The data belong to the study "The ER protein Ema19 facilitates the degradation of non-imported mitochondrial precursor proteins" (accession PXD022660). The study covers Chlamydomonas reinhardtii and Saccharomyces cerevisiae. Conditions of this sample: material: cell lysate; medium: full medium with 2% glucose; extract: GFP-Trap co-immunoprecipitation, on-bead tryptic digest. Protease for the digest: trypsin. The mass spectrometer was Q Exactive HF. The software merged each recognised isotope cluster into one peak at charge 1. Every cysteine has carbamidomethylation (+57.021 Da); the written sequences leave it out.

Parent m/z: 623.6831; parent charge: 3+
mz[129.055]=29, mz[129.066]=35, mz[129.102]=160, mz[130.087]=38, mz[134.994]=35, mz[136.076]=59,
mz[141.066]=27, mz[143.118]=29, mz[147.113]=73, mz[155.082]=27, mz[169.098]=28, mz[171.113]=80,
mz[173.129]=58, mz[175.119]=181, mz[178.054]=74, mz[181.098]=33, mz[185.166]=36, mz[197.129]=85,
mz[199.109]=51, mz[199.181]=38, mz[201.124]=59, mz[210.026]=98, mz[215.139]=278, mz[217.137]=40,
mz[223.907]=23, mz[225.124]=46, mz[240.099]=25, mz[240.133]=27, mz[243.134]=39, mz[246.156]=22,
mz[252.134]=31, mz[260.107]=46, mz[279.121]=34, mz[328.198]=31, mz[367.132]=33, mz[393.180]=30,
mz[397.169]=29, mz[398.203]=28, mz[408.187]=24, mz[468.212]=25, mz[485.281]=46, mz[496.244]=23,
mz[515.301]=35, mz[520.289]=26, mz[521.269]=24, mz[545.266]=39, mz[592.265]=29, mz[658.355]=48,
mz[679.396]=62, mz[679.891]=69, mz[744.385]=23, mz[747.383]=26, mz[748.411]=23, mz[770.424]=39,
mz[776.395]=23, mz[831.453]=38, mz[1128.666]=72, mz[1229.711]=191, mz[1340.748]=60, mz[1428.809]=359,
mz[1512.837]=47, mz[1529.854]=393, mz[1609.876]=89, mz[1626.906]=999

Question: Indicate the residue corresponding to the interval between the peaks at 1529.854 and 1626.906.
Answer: The interval measures 97.052 and matches proline (P), residue mass 97.053.

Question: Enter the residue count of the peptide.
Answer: 17 residues long.

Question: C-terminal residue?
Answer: Residue: arginine (R).

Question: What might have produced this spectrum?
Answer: ELPTAQTVAAKPSPFRR
Reliability: almost certain

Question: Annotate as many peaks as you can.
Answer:
y1: 175.12
y9^2+: 515.30
y10: 1128.67
y11: 1229.71
y12^2+: 679.40
y13: 1428.81
y14: 1529.85
y15: 1626.91
b2: 243.13
y12-NH3: 1340.75
y14-NH3: 1512.84
y15-NH3: 1609.88
b2-H2O: 225.12
a2: 215.14
VA-CO internal: 143.12
VA internal: 171.11
TV-CO internal: 173.13
PT-H2O internal: 181.10
PT internal: 199.11
TV internal: 201.12
PTAQ internal: 398.20
y12^2+ iso1: 679.89